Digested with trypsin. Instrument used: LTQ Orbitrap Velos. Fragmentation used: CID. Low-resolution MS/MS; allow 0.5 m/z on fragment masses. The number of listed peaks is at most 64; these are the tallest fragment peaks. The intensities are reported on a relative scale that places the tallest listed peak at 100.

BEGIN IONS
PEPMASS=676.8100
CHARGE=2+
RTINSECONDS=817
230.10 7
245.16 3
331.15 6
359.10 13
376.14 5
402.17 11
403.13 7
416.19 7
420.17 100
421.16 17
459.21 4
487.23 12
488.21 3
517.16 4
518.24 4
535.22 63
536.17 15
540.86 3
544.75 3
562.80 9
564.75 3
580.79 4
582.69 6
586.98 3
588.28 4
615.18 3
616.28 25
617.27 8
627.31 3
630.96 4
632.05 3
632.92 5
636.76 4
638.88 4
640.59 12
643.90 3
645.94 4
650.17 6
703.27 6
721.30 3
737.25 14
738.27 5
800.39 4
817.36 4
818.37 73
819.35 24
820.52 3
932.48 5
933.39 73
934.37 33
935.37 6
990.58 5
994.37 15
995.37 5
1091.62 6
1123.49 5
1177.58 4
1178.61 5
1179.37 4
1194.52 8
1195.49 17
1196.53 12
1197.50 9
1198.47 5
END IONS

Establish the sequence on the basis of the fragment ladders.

Neutral precursor mass: 1351.605 Da, from m/z 676.8100 at charge 2+.

Stepping through the y ions from the C-terminus, beginning from water plus a proton (19.018):
y? 420.17: +401.15 = a gap, left open
y? 535.22: +115.05 = D
y? 650.17: +114.95 = D
y? 737.25: +87.08 = S
y? 994.37: +257.12 = a gap consistent with A + W, or C(+57.02) + P, or E + Q, or R + T
From the final y ion to the full peptide (MH+): 358.24 = E with the terminal +229.16

b-ion series, N-terminus onward, starting at 1.007 (a proton):
b1 359.10: +358.09 = E with the terminal +229.16
b2 416.19: +57.09 = G
b3 487.23: +71.04 = A
b4 616.28: +129.05 = E
b5 703.27: +86.99 = S
b6 818.37: +115.10 = D
b7 933.39: +115.02 = D
b? 1178.61: +245.22 = a gap consistent with M + N
Delta mass, final b ion to full peptide (MH+ minus water): 155.99 = R

From these steps alone: (tmt)-EGAESDD[245.22]R.

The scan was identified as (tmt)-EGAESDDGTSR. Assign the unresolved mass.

245.22 Da is GTS, whose residues add up to 245.101.
Total: 1351.605 Da calculated, 1351.605 Da from the precursor.

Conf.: 99%
Explained peaks: 245.16 y2-17, 331.15 a1, 359.10 b1, 402.17 y4-18, 416.19 b2, 420.17 y4, 421.16 y4+i, 459.21 a3, 487.23 b3, 488.21 b3+i, 517.16 y5-18, 518.24 y5-17, 535.22 y5, 536.17 y5+i, 588.28 a4, 616.28 b4, 617.27 b4+i, 650.17 y6, 703.27 b5, 737.25 y7, 738.27 y7+i, 800.39 b6-18, 818.37 b6, 819.35 b6+i, 933.39 b7, 934.37 b7+i, 994.37 y10, 995.37 y10+i, 1178.61 b10